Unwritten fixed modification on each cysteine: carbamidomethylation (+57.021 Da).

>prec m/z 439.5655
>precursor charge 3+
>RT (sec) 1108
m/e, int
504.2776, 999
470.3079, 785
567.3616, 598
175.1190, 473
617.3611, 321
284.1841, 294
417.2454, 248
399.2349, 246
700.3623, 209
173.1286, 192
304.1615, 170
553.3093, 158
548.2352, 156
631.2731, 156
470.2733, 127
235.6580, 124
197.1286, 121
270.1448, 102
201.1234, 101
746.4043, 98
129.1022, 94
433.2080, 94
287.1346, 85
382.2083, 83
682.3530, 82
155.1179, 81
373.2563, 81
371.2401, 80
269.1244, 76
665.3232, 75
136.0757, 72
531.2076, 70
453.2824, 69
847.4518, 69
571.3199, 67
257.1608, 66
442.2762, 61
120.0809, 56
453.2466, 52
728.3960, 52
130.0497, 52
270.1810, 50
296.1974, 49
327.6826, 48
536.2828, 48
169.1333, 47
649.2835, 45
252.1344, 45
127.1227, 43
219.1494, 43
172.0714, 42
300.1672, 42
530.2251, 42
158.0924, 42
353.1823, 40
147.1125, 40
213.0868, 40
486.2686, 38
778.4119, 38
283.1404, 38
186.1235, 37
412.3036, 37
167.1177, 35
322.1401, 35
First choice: [Delta:H(2)C(2)]-KDYDTTPPVVR (good)
Monoisotopic mass: 1315.6772 Da | Error: -1.9 ppm | Backbone bonds with an ion: 9 of 10 | Species: Bos taurus | Precursor neutral mass: 1315.675 Da | Order not shown by the fragments: none
Explained peaks:
175.12: y1
373.26: y3
470.31: y4
235.66: y4 2+
567.36: y5
284.18: y5 2+
155.12: b1
270.14: b2
433.21: b3
548.24: b4
649.28: b5
158.09: y1-NH3
257.16: y2-NH3
453.28: y4-NH3
252.13: b2-H2O
530.23: b4-H2O
531.21: b4-NH3
631.27: b5-H2O
127.12: a1
169.13: int. PV-CO
197.13: int. PV
296.20: int. PVV
136.08: Y immonium

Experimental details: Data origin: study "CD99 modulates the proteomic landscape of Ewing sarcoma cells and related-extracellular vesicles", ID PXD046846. The sample was obtained from Homo sapiens. Sample details: strain: TC-71; material: extracellular vesicles from cell culture medium; health: Ewing sarcoma; medium: IMDM with 10% vesicle-depleted fetal bovine serum; time: 24 h conditioning; extract: RIPA lysate, tryptic digest. Proteins were cut into peptides with trypsin. Data acquired on Q Exactive.